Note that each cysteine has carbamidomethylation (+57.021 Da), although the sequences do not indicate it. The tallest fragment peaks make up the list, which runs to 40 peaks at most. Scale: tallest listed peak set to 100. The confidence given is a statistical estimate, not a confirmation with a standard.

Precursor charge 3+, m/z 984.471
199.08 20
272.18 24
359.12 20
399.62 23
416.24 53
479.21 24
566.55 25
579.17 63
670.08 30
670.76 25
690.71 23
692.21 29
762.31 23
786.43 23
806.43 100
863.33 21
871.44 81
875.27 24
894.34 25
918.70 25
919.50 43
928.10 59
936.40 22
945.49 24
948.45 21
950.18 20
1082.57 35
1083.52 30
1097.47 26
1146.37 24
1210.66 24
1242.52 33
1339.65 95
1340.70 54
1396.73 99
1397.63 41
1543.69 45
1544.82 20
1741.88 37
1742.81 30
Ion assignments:
272.18 y2
359.12 y3
416.24 y4
579.17 y5
692.21 y6
806.43 y7
919.50 y8
1082.57 y9
1242.52 y10
1339.65 y11
1396.73 y12
1543.69 y13
1741.88 y15
871.44 y15++
928.10 y16++
1097.47 b10
1210.66 b11
762.31 b7-H2O
1083.52 y9 isotope
1397.63 y12 isotope
1544.82 y13 isotope
1742.81 y15 isotope
Possible identities:
1. ASDLDDYLGFLPTFGPCYINLYGSPR - 99%
PTMs: only the fixed ones
Chemical formula: C136H195N31O41S
Monoisotopic mass: 2950.3847 Da
Share of listed intensity explained: 69%
Cleavages seen: 14 of 25
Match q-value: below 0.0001
Protein: Dysferlin (DYSF, O75923)
Residues: 505-530
Precursor neutral mass: 2950.391 Da

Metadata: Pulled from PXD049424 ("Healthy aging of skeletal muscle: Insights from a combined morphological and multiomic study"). Sampled organism(s): Homo sapiens. Sample details: material: skeletal muscle biopsy; clinical group: healthy (no neuromuscular disorder); extract: whole tissue protein lysate, tryptic digest. Proteolytic enzyme: trypsin. The instrument was Orbitrap Fusion Lumos, and the fragmentation method was HCD. Fragment m/z values are accurate only to about 0.5.